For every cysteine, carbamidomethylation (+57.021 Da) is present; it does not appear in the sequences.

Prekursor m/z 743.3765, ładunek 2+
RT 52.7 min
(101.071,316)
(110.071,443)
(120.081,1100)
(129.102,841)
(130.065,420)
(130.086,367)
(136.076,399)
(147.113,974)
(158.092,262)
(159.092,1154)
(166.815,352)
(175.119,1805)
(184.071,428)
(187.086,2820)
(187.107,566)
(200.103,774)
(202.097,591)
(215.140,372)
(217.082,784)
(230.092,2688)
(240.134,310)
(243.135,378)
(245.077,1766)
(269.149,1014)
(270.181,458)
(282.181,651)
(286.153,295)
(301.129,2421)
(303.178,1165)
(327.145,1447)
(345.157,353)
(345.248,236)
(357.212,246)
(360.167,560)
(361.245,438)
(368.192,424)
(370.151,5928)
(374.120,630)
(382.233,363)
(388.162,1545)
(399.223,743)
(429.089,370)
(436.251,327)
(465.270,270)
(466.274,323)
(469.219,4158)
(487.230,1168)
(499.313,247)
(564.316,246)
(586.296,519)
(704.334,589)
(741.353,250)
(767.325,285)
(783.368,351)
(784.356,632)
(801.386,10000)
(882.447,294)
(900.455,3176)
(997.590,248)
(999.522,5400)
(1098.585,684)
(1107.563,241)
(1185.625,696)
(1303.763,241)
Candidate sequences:
#1 (carb)-WASVVVPSGQEQR, probability 99%
Formula: C64H100N20O21
Monoisotopic mass: 1484.7372 Da
Backbone bonds with an ion: 9 of 12
Order not fixed by the main ion series: S8-E11
Peak identities:
Imm-Q: 101.071
y1-NH3: 158.092
Imm-W: 159.092
y1: 175.119
int. SV: 187.107
a1: 202.097
b1: 230.092
y2-NH3: 286.153
b2: 301.129
y2: 303.178
int. ASVV: 357.212
a3: 360.167
b3-H2O: 370.151
b3: 388.162
b4-H2O: 469.219
b4: 487.230
b5: 586.296
y6: 704.334
y7-H2O: 783.368
y7-NH3: 784.356
y7: 801.386
y8-H2O: 882.447
y8: 900.455
y9: 999.522
y10: 1098.585
y11: 1185.625

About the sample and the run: Derived from Homo sapiens. Sample details: clinical group: histologically normal; time: adult; material: CD4+ T cells; extract: basic reversed-phase peptide fractionation; method: basic reversed-phase fractionation, LTQ Orbitrap Velos; fraction: 21. These are HCD spectra.